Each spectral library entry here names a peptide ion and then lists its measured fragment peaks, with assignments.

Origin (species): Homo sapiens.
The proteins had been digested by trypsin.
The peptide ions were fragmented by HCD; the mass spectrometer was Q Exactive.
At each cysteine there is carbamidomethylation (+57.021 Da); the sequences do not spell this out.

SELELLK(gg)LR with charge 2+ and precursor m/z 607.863
102.056=7 (Imm-E)
110.072=27
120.081=77
129.103=22
130.087=11
131.082=9
133.086=8
136.076=58
141.103=8
147.113=13
150.067=9
157.134=7
158.093=8 (y1-NH3)
159.077=11
159.113=46
167.093=100
175.119=46 (y1)
185.165=24
187.108=7
187.144=11
189.087=24 (a2)
189.160=15
195.088=19
199.108=9
201.123=8
213.161=7
215.139=14
217.082=56 (b2)
227.103=11
233.165=11
243.134=18
263.151=10
280.178=85
288.204=15 (y2)
291.146=7
308.172=47
322.188=21
330.167=13 (b3)
336.229=11
375.200=17
395.205=9
423.201=15
446.237=20
451.229=9
459.211=7 (b4)
516.320=32
522.268=11
530.343=25 (y3)
564.316=13
580.317=26
593.306=22
643.427=32 (y4)
665.363=16
666.393=14
669.340=9
756.512=37 (y5)
804.914=8
828.427=7
842.442=22
885.450=8
885.555=26 (y6)
906.443=13
998.638=15 (y7)
1028.549=8
Chance of being right: 99%

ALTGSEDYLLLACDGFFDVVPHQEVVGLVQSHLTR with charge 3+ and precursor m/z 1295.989
110.072=13 (Imm-H)
120.081=20 (Imm-F)
136.076=12 (Imm-Y)
157.134=46 (a2)
175.119=17 (y1)
185.129=40 (b2)
187.144=14 (internal LT-CO)
197.129=20 (internal VP)
215.140=25 (internal LT)
235.120=34 (internal PH)
286.177=23 (b3)
310.213=31
332.109=10 (internal SED)
363.178=11 (internal PHQ)
392.181=11 (internal DYL)
412.220=9 (b5-H2O)
462.218=11
472.168=15
490.180=29
492.222=10 (internal PHQE)
526.311=14 (y4)
541.265=10 (b6-H2O)
591.290=10 (internal PHQEV)
613.344=22 (y5)
638.280=10
656.288=15 (b7-H2O)
674.301=14 (b7)
690.355=11 (internal PHQEVV)
741.403=28 (y6)
748.313=13
766.328=9
801.943=21 (y14++)
819.355=27 (b8-H2O)
837.364=22 (b8)
840.476=25 (y7)
841.961=11 (y15-NH3++)
850.468=67 (y15++)
861.397=13
900.001=10 (y16++)
900.505=12 (y16++ isotope)
932.439=27 (b9-H2O)
950.448=22 (b9)
1007.550=11
1010.578=51 (y9)
1045.521=13 (b10-H2O)
1063.535=15 (b10)
1109.646=32 (y10)
1182.632=14 (y21++)
1183.132=39 (y21++ isotope)
1208.713=16 (y11)
1240.643=11
1320.158=9 (y23++)
1320.662=30
1337.766=19 (y12)
1355.679=24 (y24++)
1412.226=19 (y25++)
1412.722=47 (y25++ isotope)
1465.824=16 (y13)
1468.778=11
1469.264=37
1525.811=15
1699.929=100 (y15)
1798.987=10 (y16)
1800.013=14
Chance of being right: 99%

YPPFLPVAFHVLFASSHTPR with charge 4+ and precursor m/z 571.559
108.045=8
109.053=4
110.061=6
110.072=12 (Imm-H)
120.081=9 (Imm-F)
126.056=1
129.103=2
133.087=2
136.076=20 (Imm-Y)
147.113=1
156.012=5
169.134=3
175.119=2 (y1)
197.129=3
209.140=2
217.134=18
217.396=5
233.129=12 (a2)
233.165=2
237.135=2
245.129=23
261.124=5 (b2)
268.166=3 (internal PVA)
272.172=3 (y2)
285.135=2
356.172=1 (internal AFH)
358.213=5 (internal PFL)
373.220=3 (y3)
387.240=1
396.051=7
415.235=1 (internal PVAF)
417.892=2 (y11+++)
424.058=2
455.263=2 (internal PPFL)
471.099=3
489.110=10
503.780=2
506.781=2
510.278=2 (y4)
526.792=1
531.043=3
531.295=1
535.061=4
552.295=4 (internal PVAFH)
553.072=100
553.310=1
555.968=2 (y15+++)
597.312=2 (y5)
626.335=2 (y11++)
651.362=2 (internal PVAFHV)
684.343=4 (y6)
699.870=2 (y12++)
735.385=2 (y13++)
735.892=2 (y13++ isotope)
755.381=3 (y7)
764.448=1
824.941=1 (y15-NH3++)
833.451=7 (y15++)
869.497=2
889.995=2 (y16++)
902.451=5 (y8)
1015.535=8 (y9)
1114.606=3 (y10)
1251.662=1 (y11)
Chance of being right: 99%

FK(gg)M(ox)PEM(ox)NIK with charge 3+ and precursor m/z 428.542
102.056=3 (Imm-E)
110.072=6
115.051=9
115.087=4
116.071=3
120.081=27 (Imm-F)
129.103=27 (y1-H2O)
130.087=13 (y1-NH3)
136.076=4
141.103=9
143.082=3
146.061=3
147.113=19 (y1)
149.045=4
167.056=16
175.119=7
185.165=3
203.139=2
208.954=3
214.119=5
218.405=6
225.043=3
226.119=2
227.103=3
240.618=9
244.166=2
260.197=5 (y2)
262.087=4
269.129=2 (b3++)
271.141=6
276.171=5
288.204=3
310.177=2
333.191=7
341.018=7
342.191=2 (y6-CH4SO++)
343.240=2
359.029=100
360.867=4
366.871=5
374.139=2 (internal M(ox)PE)
374.188=3 (y6++)
374.240=3 (y3)
382.201=5
388.202=4
390.216=3 (b2)
400.753=3
401.288=6
410.182=2
411.262=4
416.233=3
457.278=6 (y4-CH4SO)
480.228=4
500.357=12
521.277=8 (y4)
537.249=4 (b3)
553.293=3
568.309=3
632.310=4 (y5-H2O)
647.353=3
683.374=5 (y6-CH4SO)
711.353=4
747.373=6 (y6)
830.409=3 (y7-CH4SO)
Chance of being right: 99%

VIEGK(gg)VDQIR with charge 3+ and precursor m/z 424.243
102.056=6 (Imm-E)
110.072=63
115.051=10
120.081=20
124.040=5
129.103=43
130.087=23
136.076=14
141.103=21
147.113=61
158.093=5 (y1-NH3)
172.133=6
173.129=5
175.119=33 (y1)
183.149=7
185.165=100 (a2)
187.144=5
189.087=9
189.160=20
201.124=12
213.160=22 (b2)
215.139=12
216.098=9
217.082=11
217.999=17
225.099=14
226.155=9
243.134=9
244.166=18
249.160=18
250.164=33
261.201=8
268.153=17
278.158=7
286.213=81
288.203=19 (y2)
300.168=5
305.136=9
335.147=11
339.203=6
353.157=22
354.178=14
399.236=8 (y3-NH3)
403.731=6
406.149=5
406.196=10
408.244=7
411.199=10 (internal EGK(gg)-H2O)
415.749=10
416.263=32 (y3)
429.212=8 (internal EGK(gg))
436.750=8 (y6++)
463.758=28
482.273=5
492.268=19
517.290=5
518.299=9
531.290=68 (y4)
535.300=10
545.284=10
563.295=23
630.359=54 (y5)
711.443=7
929.517=10 (y7)
Chance of being right: 99%